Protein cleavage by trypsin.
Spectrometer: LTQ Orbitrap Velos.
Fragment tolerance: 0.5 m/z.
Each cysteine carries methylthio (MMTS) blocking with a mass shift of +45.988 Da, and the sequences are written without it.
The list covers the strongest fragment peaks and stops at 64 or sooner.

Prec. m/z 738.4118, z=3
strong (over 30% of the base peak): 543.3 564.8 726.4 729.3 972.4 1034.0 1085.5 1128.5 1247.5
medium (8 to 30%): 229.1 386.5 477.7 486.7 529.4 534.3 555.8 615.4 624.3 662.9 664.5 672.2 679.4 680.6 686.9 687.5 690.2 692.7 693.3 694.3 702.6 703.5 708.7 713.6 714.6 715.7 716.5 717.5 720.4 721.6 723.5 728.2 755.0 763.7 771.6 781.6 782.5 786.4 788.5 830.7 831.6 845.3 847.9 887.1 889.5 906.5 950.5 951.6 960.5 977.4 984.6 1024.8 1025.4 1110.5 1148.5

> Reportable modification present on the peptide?
No.

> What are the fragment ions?
y6+ (788.5), y7+ +T (889.5), y8+ +A (960.5), y10+ +PA (1128.5), y10++ (564.8), b6+ (672.2), b9+ +VSN (972.4), b9++ (486.7), b10+ +L (1085.5), b10++ (543.3), b13++ +PAA (662.9), b15++ +TT (763.7), b18++ +WQL (977.4), b19++ +L (1034.0), b10-H2O++ (534.3), b15-H2O++ (755.0), b16-H2O++ (847.9), b14++ or y13-NH3++ (713.6)

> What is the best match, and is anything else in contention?
RTDTVVVSNLPAATTWQLLK
Est. probability: 99%

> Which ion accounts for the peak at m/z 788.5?
The peak at m/z 788.5 is assigned to y6+, which represents the last 6 residues (TWQLLK), charge 1+.

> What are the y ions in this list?
y6, y7, y8 and y10.

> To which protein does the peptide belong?
RRM domain-containing protein (BEMITA_LOCUS9168, A0A9P0ADK5), residues 479 to 498.

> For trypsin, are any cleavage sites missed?
1 found, after R1.